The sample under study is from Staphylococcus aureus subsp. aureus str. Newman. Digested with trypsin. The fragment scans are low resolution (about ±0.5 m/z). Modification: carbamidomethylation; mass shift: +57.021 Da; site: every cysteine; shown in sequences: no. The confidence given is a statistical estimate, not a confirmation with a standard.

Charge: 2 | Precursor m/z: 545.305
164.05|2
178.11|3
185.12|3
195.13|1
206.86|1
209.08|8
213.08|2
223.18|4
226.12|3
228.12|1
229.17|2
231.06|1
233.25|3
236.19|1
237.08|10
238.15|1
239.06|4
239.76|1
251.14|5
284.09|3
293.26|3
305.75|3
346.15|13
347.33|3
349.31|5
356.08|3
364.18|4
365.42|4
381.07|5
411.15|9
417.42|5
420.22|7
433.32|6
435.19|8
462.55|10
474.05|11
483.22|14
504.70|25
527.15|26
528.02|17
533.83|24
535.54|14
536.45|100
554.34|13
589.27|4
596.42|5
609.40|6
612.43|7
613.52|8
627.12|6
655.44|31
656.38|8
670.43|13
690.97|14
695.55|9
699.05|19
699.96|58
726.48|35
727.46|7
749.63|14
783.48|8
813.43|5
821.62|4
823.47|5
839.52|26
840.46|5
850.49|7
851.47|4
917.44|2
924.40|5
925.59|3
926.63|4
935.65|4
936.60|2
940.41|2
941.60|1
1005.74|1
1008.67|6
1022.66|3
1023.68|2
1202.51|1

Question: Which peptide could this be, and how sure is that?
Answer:
#1 YSIATASQLK(+8)	0.99

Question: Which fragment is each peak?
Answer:
- a2, 223.18
- b2-H2O, 233.25
- b2, 251.14
- b3-H2O, 346.15
- b3, 364.18
- b4, 435.19
- y4, 483.22
- p-H2O^2, 536.45
- y5, 554.34
- b6-H2O, 589.27
- y6, 655.44
- y6 M+1, 656.38
- y7, 726.48
- y7 M+1, 727.46
- y8-H2O, 821.62
- y8, 839.52
- y8 M+1, 840.46
- y9, 926.63
- b9, 935.65
- b9 M+1, 936.60

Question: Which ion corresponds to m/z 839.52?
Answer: m/z 839.52 is due to y8, that is, the last 8 residues (IATASQLK), charge 1+.